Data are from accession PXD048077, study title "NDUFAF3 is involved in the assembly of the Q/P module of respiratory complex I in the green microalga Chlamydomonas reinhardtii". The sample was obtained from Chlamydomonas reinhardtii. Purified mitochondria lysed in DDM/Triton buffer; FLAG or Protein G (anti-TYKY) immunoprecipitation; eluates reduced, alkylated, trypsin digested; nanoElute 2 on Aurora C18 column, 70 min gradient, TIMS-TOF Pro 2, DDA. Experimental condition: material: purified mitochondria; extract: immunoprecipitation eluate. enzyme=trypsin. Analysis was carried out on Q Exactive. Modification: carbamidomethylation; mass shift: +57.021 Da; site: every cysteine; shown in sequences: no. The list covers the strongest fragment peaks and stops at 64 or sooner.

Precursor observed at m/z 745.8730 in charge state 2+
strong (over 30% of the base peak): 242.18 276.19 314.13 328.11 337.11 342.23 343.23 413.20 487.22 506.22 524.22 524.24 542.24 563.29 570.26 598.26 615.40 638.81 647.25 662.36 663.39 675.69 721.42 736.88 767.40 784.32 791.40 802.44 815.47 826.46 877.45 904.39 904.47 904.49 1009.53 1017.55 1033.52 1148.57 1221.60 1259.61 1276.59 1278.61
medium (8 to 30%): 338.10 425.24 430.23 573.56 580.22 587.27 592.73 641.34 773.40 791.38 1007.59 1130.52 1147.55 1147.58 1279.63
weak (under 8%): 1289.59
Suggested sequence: TLENELEVVEGMK
Posterior probability: 99%
Molecular formula: C63H107N15O24S
Error: -1.3 ppm
Share of listed intensity explained: 30%
Source protein: Mitochondrial chaperonin 60 (cpn60C, I2FKQ9)
Location: 209-221
Species: Chlamydomonas reinhardtii
Order not shown by the fragments: T1-L2, V9-K13
Fragment annotation:
  563.29 y5
  662.36 y6
  791.40 y7
  904.49 y8
  1033.52 y9
  1147.58 y10
  1276.59 y11
  638.81 y11 2+
  587.27 b5
  773.40 y7-H2O
  1130.52 y10-NH3
  1259.61 y11-NH3
  1009.53 b9-H2O
  736.88 prec-H2O 2+